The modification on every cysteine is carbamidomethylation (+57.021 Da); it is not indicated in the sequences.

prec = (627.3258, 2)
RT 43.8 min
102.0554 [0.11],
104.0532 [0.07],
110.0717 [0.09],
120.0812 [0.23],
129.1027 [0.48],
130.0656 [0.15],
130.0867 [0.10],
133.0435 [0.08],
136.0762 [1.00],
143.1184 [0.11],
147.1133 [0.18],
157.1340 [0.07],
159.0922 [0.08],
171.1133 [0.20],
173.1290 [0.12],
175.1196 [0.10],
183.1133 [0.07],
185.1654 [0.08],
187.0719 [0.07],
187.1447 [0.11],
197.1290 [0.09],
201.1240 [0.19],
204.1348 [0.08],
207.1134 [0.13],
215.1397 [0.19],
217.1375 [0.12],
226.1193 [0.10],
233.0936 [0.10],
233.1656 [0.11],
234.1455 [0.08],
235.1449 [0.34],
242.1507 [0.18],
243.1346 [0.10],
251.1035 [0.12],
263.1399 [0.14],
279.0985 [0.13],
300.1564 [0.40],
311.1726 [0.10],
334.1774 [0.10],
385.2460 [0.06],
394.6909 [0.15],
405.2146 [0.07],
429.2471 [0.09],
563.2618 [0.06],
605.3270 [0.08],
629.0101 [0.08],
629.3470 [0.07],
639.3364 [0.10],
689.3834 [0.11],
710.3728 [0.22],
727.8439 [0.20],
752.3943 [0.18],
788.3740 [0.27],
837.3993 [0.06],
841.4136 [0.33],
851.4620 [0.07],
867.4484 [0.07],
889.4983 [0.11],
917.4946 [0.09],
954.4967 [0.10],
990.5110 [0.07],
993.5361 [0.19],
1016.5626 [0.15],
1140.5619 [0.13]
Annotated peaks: {"y1 +K": 147.1133, "y2 +S": 234.1455, "y5 +YEI": 639.3364, "y6 +A": 710.3728, "y7 +M": 841.4136, "y8 +I": 954.4967, "y10 +GE": 1140.5619, "b2 +IG": 171.1133, "b3 +E": 300.1564, "y1-H2O": 129.1027, "y1-NH3": 130.0867, "a2": 143.1184, "immonium E": 102.0554, "immonium M": 104.0532, "immonium Y": 136.0762}
ID: IGEIMAYEISK 99%
Mods: none | Chemical formula: C56H92N12O18S | Monoisotopic mass: 1252.6373 Da | Share of listed intensity explained: 38% | Bonds covered: 8 of 10 | Observed mass: 1252.637 Da | Residues the ladder does not order: Y7-I9

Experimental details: Sample details: organism: mouse cecal microbiota; treatment: 100% U-13C glucose labelling; medium: deoxygenated M9 medium with 0.3 g/L sodium thioglycolate; setting: anaerobic incubation. The peptides come from proteins digested with trypsin. Precursors were fragmented using HCD; instrument: Orbitrap Fusion Lumos.